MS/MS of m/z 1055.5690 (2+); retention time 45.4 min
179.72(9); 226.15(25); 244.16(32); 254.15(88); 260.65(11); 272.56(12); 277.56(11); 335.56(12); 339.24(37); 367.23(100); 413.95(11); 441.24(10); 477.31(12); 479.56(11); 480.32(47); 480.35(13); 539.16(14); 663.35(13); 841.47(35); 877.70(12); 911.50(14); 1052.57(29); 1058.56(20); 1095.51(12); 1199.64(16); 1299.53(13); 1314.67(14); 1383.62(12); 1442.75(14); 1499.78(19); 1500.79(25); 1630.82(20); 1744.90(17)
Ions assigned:
- y2 +PK, 244.16
- y8, 841.47
- y10 +PN, 1052.57
- y11 +F, 1199.64
- y12 +D, 1314.67
- y13 +K, 1442.75
- y14 +G, 1499.78
- y15 +M, 1630.82
- b3 +[Delta:H(2)C(2)]-GGL, 254.15
- b4 +I, 367.23
- b5 +L, 480.32
- b9, 911.50
- b10 +F, 1058.56
- a3, 226.15
- a4, 339.24
- y14 isotope, 1500.79
Proposed peptide: [Delta:H(2)C(2)]-GGLILMGKDFPNPQGLTTPK
P(correct): 0.90
Calculated monoisotopic mass: 2109.1292 Da; Intensity explained: 72%; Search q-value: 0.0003; Measured neutral mass: 2109.123 Da

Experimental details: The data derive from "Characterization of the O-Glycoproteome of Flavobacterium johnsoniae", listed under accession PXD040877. This one is from Flavobacterium johnsoniae UW101. Recorded for this sample: strain: UW101; extract: SDS-PAGE gel bands, trypsin digest. The proteins had been digested by trypsin. The peptides were measured on Orbitrap Fusion Lumos.